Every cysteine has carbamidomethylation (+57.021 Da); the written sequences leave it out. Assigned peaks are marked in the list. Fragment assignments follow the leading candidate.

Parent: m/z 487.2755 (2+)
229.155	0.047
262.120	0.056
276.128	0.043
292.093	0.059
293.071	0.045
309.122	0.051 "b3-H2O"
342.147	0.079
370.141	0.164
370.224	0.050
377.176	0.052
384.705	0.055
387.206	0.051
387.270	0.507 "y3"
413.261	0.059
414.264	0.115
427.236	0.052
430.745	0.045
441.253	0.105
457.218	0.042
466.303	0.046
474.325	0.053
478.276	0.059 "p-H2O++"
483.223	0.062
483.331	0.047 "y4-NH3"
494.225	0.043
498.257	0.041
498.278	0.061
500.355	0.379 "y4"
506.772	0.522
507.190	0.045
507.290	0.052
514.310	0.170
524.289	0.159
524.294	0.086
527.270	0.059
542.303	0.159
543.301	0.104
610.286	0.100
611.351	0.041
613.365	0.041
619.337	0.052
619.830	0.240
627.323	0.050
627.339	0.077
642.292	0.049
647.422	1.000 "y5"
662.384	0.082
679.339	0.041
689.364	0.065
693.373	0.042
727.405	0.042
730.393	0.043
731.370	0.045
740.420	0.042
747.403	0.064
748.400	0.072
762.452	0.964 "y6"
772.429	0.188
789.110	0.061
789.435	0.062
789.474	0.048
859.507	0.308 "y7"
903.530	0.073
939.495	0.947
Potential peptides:
1. NPDFIVIR, confident
Modified residues: none
Calculated monoisotopic mass: 972.5393 Da
Precursor mass error: -2.9 ppm
Bond coverage: 5 of 7
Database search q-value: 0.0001
Protein: Aminopeptidase (SAMN05444388_11423, A0A1M5UJM0)
Location: 104-111
Residues whose order the peaks leave open: V6-R8

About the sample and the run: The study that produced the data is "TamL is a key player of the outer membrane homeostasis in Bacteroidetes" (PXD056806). Sample organism: Flavobacterium johnsoniae. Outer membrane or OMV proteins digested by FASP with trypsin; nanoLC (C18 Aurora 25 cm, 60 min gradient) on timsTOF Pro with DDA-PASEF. Sample conditions: medium: CYE medium. Cleaved with trypsin. Measurements were performed with timsTOF Pro as the instrument.